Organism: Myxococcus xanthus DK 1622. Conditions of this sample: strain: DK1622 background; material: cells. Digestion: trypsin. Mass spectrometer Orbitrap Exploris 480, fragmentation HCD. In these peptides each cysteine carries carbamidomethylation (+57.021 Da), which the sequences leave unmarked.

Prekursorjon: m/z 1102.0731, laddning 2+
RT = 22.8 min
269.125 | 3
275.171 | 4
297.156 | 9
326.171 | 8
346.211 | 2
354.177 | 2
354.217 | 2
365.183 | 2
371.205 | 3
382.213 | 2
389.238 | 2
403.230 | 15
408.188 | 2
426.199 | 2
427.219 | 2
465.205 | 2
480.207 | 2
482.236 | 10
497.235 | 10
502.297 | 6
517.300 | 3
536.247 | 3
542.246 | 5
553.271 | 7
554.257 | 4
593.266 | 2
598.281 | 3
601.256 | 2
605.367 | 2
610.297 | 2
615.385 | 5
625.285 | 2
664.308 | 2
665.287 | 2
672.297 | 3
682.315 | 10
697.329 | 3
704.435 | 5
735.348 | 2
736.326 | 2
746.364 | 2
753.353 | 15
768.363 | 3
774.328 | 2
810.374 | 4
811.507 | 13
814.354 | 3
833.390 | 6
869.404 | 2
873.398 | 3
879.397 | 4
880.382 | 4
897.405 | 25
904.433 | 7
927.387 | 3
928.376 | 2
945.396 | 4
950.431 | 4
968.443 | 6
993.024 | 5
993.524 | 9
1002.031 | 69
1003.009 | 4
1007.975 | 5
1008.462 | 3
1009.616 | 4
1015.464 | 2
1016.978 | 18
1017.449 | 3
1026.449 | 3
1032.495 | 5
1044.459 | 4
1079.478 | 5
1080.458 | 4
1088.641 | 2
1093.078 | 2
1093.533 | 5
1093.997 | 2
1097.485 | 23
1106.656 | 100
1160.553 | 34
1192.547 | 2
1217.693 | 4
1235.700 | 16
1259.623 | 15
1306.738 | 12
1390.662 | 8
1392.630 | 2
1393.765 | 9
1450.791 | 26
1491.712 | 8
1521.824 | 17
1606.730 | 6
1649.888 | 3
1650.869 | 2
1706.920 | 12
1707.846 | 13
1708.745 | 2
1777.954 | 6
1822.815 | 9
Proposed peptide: AEPQAGQAGSAEPPTPVLVGAGAK [99%]
Mods: none | Elemental formula: C95H155N27O33 | Calculated monoisotopic mass: 2202.1281 Da | Cleavages seen: 16 of 23 | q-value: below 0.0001 | Protein: Bactofilin BacP (bacP, Q1D3H2) | Location: 207-230 | Organism: Myxococcus xanthus
Ion assignments: 275.171 [y(3)], 297.156 [internal-PQA], 346.211 [y(4)], 354.177 [internal-PQAG], 403.230 [y(5)], 408.188 [b(4)-H2O], 426.199 [b(4)], 480.207 [b(5)-NH3], 482.236 [internal-PQAGQ], 497.235 [b(5)], 502.297 [y(6)], 536.247 [b(6)-H2O], 553.271 [internal-PQAGQA], 554.257 [b(6)], 605.367 [internal-PPTPVL], 615.385 [y(7)], 664.308 [b(7)-H2O], 665.287 [b(7)-NH3], 682.315 [b(7)], 735.348 [b(8)-H2O], 736.326 [b(8)-NH3], 753.353 [b(8)], 810.374 [b(9)], 811.507 [y(9)], 879.397 [b(10)-H2O], 880.382 [b(10)-NH3], 897.405 [b(10)], 950.431 [b(11)-H2O], 968.443 [b(11)], 993.024 [y(22)-H2O++], 993.524 [y(22)-NH3++], 1002.031 [y(22)++], 1079.478 [b(12)-H2O], 1080.458 [b(12)-NH3], 1088.641 [y(12)-H2O], 1097.485 [b(12)], 1106.656 [y(12)], 1217.693 [y(13)-H2O], 1235.700 [y(13)], 1306.738 [y(14)], 1392.630 [b(15)], 1393.765 [y(15)], 1450.791 [y(16)], 1521.824 [y(17)], 1649.888 [y(18)], 1706.920 [y(19)], 1777.954 [y(20)]